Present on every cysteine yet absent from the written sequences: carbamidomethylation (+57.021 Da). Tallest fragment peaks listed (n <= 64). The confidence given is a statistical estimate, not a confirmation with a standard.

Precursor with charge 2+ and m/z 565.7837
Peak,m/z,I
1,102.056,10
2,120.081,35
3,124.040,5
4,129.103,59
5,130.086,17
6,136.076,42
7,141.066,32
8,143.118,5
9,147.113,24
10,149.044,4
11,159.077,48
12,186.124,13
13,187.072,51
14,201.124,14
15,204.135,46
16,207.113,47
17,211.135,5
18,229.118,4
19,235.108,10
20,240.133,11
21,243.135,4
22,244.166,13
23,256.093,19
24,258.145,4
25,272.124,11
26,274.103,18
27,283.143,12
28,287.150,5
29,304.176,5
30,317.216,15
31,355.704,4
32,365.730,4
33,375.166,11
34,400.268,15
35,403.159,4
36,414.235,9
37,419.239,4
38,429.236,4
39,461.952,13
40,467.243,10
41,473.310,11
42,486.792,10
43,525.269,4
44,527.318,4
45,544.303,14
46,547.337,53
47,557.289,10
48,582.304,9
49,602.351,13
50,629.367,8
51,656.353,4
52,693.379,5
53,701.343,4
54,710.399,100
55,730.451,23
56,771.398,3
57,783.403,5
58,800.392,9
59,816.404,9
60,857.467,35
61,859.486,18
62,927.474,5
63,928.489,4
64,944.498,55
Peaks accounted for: y1 +K (147.113) | y2 +P (244.166) | y3 +R (400.268) | y4 +F (547.337) | y5 +Y (710.399) | y5^2+ (355.704) | y6 +F (857.467) | y6^2+ (429.236) | y7 +S (944.498) | b2 +GE (187.072) | b3 +S (274.103) | y1-H2O (129.103) | y1-NH3 (130.086) | y5-NH3 (693.379) | y7-NH3 (927.474) | b3-H2O (256.093) | b4-H2O (403.159) | a2 (159.077) | int SF-CO (207.113) | int SF (235.108) | int FR (304.176) | int YFR (467.243) | immonium E (102.056) | immonium F (120.081) | immonium Y (136.076)
Hits:
  GESFYFRPK, probability 99%
Elemental formula: C54H75N13O14 | Calculated monoisotopic mass: 1129.5556 Da | Mass error: -2.5 ppm | Intensity explained: 64% | Backbone bonds with an ion: 7 of 8 | Taxon: Clostridioides difficile | Neutral mass: 1129.553 Da | Residues the ladder does not order: G1-E2

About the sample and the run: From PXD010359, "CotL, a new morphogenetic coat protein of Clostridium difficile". The sample analysed here came from Clostridioides difficile 630. Recorded for this sample: strain: 630; material: spores; extract: total spore proteins, urea 8 M. Protein cleavage by trypsin. Run on Q Exactive HF, fragmented with HCD.